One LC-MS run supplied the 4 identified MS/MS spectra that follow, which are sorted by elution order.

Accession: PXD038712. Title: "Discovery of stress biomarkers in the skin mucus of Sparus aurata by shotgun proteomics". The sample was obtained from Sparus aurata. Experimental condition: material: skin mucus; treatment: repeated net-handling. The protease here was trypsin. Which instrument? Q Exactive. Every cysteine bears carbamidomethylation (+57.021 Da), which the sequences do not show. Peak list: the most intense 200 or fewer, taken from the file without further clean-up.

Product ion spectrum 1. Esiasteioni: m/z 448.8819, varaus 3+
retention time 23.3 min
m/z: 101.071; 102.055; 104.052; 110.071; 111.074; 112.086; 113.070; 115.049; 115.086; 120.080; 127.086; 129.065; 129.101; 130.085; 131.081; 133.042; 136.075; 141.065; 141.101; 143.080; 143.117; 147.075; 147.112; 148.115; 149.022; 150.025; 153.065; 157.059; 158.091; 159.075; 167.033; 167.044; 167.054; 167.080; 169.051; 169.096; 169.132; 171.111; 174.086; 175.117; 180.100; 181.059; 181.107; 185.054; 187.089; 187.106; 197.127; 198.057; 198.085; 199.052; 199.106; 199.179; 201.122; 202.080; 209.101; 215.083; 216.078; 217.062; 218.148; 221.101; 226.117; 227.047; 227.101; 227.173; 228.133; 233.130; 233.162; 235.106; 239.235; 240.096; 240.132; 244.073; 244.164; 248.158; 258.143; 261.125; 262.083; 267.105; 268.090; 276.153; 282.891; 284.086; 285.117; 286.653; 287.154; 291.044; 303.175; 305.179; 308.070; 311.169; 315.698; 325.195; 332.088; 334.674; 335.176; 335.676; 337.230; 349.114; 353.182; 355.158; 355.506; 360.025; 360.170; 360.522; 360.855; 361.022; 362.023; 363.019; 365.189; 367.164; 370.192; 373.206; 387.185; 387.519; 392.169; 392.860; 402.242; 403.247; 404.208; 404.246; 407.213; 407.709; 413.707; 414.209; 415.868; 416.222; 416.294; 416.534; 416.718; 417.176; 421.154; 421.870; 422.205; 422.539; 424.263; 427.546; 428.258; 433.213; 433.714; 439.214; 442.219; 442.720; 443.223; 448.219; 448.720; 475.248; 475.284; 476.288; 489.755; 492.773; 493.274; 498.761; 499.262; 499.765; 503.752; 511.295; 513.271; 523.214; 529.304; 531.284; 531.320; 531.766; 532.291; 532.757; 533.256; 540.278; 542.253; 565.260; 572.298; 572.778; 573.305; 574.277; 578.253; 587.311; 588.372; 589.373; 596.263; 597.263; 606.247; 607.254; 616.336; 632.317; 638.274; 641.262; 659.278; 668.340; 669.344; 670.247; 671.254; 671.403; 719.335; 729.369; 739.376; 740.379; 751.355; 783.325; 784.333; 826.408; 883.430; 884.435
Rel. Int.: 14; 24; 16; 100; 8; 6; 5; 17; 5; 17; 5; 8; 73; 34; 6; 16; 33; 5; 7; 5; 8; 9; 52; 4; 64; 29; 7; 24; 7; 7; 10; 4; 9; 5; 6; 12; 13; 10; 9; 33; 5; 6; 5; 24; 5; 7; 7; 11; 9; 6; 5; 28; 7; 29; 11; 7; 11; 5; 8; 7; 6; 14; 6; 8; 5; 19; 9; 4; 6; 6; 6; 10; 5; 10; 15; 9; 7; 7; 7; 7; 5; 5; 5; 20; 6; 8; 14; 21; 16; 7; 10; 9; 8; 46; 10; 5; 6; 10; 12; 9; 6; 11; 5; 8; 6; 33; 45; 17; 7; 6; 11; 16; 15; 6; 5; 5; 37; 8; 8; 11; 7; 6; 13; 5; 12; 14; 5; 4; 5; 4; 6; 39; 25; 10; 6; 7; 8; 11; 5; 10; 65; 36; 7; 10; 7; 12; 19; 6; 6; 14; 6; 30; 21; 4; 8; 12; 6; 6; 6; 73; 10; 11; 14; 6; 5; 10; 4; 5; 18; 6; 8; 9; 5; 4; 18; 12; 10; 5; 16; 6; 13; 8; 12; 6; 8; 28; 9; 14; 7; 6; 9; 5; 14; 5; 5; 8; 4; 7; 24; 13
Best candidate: SNM[Oxidation]LGSAHEVQR (confidence 99%)
Monoisotopic mass: 1343.6252 Da | Precursor mass error: -1.0 ppm | Residues whose order the peaks leave open: S1-N2
Fragment assignments:
imm Q 101.071
imm E 102.055
imm M 104.052
imm H 110.071
imm H M+1 111.074
imm R-NH3 112.086
y1-NH3 158.091
a2 174.086
y1 175.117
b2-NH3 185.054
b2 202.080
internal-LGS-H2O 240.132
internal-LGS 258.143
b3-CH4SO 285.117
y2 303.175
b3-NH3 332.088
y5++ 334.674
y5++ M+1 335.176
y5++ M+2 335.676
b3 349.114
y6++ 370.192
y3 402.242
y3 M+1 403.247
y7++ 413.707
y7++ M+1 414.209
p-CH4SO+++ 427.546
y8-H2O++ 433.213
y8-H2O++ M+1 433.714
y8++ 442.219
y8++ M+1 442.720
y8++ M+2 443.223
y9-H2O++ 489.755
y9++ 498.761
y9++ M+1 499.262
y9++ M+2 499.765
y4-H2O 513.271
y4 531.284
y4 M+1 532.291
b6-CH4SO 542.253
a6 578.253
b6 606.247
b6 M+1 607.254
b7-H2O 659.278
y5 668.340
y5 M+1 669.344
y6 739.376
y6 M+1 740.379
y7 826.408
y8 883.430
y8 M+1 884.435

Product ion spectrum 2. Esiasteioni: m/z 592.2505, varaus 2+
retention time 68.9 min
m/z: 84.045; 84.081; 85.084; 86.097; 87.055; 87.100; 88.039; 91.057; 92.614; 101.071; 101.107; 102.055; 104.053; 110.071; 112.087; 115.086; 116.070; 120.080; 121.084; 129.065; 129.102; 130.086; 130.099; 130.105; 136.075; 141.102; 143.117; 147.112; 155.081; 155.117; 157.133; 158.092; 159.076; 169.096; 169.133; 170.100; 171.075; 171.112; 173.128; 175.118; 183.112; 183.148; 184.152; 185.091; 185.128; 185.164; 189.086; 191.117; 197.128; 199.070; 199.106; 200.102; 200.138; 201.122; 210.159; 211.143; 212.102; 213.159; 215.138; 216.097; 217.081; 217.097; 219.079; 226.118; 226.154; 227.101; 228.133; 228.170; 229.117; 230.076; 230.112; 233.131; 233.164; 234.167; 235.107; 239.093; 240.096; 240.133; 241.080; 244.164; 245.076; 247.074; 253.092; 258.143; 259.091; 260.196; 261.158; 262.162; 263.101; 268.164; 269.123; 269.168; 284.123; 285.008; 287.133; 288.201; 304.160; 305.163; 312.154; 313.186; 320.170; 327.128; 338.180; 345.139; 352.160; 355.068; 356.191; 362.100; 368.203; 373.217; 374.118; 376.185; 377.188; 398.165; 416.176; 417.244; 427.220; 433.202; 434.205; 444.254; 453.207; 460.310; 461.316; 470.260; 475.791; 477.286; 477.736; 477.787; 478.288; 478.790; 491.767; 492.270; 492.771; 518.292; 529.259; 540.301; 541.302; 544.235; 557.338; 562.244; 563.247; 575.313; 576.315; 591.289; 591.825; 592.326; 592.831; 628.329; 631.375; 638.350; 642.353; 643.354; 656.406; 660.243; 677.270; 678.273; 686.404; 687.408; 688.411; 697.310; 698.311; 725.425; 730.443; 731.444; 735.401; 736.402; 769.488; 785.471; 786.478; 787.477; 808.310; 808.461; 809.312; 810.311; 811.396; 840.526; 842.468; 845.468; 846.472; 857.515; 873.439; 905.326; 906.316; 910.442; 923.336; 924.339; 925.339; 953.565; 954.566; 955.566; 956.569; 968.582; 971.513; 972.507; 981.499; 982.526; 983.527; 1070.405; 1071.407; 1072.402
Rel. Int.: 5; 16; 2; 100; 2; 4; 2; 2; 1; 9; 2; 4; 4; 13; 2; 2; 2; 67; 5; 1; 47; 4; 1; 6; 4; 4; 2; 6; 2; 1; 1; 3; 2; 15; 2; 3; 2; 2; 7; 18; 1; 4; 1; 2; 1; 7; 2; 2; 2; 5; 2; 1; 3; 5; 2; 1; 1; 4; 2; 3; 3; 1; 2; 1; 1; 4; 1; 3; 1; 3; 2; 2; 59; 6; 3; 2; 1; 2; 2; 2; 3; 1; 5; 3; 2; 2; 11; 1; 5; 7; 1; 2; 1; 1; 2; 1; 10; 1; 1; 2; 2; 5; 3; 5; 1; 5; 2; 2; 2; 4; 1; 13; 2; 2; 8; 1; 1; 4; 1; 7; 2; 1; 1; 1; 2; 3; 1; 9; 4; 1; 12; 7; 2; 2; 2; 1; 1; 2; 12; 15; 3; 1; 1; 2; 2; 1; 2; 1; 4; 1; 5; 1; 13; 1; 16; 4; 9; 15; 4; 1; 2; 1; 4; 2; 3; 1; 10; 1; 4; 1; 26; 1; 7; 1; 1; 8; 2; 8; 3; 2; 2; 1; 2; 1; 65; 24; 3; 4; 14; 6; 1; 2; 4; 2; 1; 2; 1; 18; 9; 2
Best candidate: LFDMDEEER (confidence 99%)
Monoisotopic mass: 1182.4863 Da | Precursor mass error: +0.1 ppm | Residues whose order the peaks leave open: none
Fragment assignments:
imm E-H2O 84.045
imm L/I 86.097
imm L/I M+1 87.100
imm D 88.039
imm E 102.055
imm M 104.053
imm R-NH3 112.087
imm F 120.080
imm F M+1 121.084
y1-NH3 158.092
y1 175.118
internal-DE-CO 217.081
internal-DM-CO 219.079
a2 233.164
a2 M+1 234.167
internal-FD-CO 235.107
internal-EE-H2O 241.080
internal-DE 245.076
internal-DM 247.074
internal-EE 259.091
b2 261.158
b2 M+1 262.162
internal-FD 263.101
y2-NH3 287.133
y2 304.160
y2 M+1 305.163
internal-DMD 362.100
internal-DEE 374.118
b3 376.185
b3 M+1 377.188
y3-NH3 416.176
y3 433.202
y3 M+1 434.205
y4-H2O 544.235
y4 562.244
y4 M+1 563.247
y5-NH3 660.243
y5 677.270
y5 M+1 678.273
y6 808.310
y6 M+1 809.312
y6 M+2 810.311
y7-H2O 905.326
y7-NH3 906.316
y7 923.336
y7 M+1 924.339
y7 M+2 925.339
y8 1070.405
y8 M+1 1071.407
y8 M+2 1072.402
Apparently also in the isolation window: KVPAVPESLLK [z=2] - y1 147.112, b2 228.170, y2 260.196, y4 460.310, y6 686.404, y7 785.471, y9 953.565

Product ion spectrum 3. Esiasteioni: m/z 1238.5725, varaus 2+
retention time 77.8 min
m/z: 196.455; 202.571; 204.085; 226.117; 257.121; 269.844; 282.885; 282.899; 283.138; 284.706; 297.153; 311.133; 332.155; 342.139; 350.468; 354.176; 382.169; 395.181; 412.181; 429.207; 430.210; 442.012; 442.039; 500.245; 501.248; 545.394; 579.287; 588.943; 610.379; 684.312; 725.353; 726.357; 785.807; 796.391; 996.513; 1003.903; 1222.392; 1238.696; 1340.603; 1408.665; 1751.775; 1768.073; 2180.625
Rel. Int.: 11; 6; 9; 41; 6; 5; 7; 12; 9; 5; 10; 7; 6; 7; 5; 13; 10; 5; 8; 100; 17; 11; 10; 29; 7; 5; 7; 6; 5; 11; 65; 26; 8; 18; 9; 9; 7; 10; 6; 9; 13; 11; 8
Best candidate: QQAAYYGTANPQQMGAAPQAPQGQ (confidence 90%)
Monoisotopic mass: 2475.1237 Da | Precursor mass error: +2.7 ppm | Residues whose order the peaks leave open: A3-N10, P11-A16, P18-Q19, Q22-Q24
Fragment assignments:
internal-PQ 226.117
b2 257.121
internal-ANP 283.138
internal-APQ 297.153
b3-NH3 311.133
y3 332.155
internal-PQQ 354.176
b4-NH3 382.169
y4-NH3 412.181
y4 429.207
y4 M+1 430.210
y5 500.245
y5 M+1 501.248
internal-PQAPQG 579.287
y7 725.353
y7 M+1 726.357
y8 796.391
y14 1408.665
b17 1751.775

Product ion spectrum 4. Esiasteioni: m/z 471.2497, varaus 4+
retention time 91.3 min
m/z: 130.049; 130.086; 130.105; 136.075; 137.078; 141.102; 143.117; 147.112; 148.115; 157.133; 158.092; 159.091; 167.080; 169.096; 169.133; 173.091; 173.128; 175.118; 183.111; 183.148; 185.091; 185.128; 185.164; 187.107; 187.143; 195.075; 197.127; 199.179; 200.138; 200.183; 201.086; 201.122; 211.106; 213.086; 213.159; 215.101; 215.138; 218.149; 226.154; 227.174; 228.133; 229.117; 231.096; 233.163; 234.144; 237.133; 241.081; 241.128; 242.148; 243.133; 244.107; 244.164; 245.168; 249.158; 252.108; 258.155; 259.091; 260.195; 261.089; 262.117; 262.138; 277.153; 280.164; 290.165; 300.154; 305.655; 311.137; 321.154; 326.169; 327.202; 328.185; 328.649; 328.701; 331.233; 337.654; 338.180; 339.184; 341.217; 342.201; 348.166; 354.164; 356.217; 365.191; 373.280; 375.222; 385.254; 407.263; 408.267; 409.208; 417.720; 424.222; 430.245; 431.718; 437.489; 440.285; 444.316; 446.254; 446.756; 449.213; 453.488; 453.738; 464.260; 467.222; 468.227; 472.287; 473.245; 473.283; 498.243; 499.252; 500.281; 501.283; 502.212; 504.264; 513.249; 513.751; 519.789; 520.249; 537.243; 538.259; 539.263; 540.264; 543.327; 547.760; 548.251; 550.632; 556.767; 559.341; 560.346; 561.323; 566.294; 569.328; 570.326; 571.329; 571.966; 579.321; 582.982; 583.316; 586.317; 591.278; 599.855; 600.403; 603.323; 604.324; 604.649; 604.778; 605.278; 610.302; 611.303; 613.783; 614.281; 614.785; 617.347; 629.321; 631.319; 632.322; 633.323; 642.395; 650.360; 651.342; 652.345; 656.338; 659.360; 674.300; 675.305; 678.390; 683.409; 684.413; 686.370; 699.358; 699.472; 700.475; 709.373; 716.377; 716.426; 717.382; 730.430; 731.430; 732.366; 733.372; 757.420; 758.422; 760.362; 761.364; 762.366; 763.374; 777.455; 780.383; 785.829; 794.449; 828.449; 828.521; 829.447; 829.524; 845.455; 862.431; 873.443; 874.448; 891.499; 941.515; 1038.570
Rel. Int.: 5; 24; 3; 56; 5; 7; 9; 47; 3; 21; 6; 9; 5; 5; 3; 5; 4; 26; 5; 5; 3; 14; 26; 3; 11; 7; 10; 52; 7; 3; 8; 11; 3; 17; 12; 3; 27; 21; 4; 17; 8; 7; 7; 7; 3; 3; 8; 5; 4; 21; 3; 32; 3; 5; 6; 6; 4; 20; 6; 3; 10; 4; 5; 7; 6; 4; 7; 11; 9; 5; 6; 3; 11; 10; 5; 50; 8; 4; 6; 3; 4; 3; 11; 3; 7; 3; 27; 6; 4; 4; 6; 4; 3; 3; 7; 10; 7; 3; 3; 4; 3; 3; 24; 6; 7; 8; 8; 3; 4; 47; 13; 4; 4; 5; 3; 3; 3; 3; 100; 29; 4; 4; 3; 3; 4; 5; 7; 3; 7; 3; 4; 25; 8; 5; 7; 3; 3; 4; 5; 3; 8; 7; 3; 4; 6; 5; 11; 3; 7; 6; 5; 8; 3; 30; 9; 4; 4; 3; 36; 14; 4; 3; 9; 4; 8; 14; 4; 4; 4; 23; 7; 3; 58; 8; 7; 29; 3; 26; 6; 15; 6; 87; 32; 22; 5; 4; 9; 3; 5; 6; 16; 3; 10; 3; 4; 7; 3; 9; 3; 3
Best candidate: INHVFNHYSNPDLLAK (confidence 90%)
Monoisotopic mass: 1880.9533 Da | Precursor mass error: +8.7 ppm | Residues whose order the peaks leave open: I1-N2, F5-H7
Fragment assignments:
y1-NH3 130.086
imm Y 136.075
imm Y M+1 137.078
y1 147.112
y1 M+1 148.115
a2 200.138
y2-NH3 201.122
b2-NH3 211.106
y2 218.149
b2 228.133
y6++ 328.701
y3 331.233
b3-NH3 348.166
b3 365.191
b7++ 431.718
y4 444.316
b4-H2O 446.254
b4 464.260
b8++ 513.249
b8++ M+1 513.751
b9-H2O++ 547.760
b9-NH3++ 548.251
b9++ 556.767
y5 559.341
y5 M+1 560.346
b10-H2O++ 604.778
b10-H2O++ M+1 605.278
b10++ 613.783
b10++ M+1 614.281
b10++ M+2 614.785
b7 862.431
Apparently also in the isolation window: TRLEMEIAEYR [z=3] - y1 175.118, b2 258.155, y2 338.180, y3 467.222, b4 500.281, y4 538.259, b5 631.319, y5 651.342, b6 760.362, y6 780.383, b7 873.443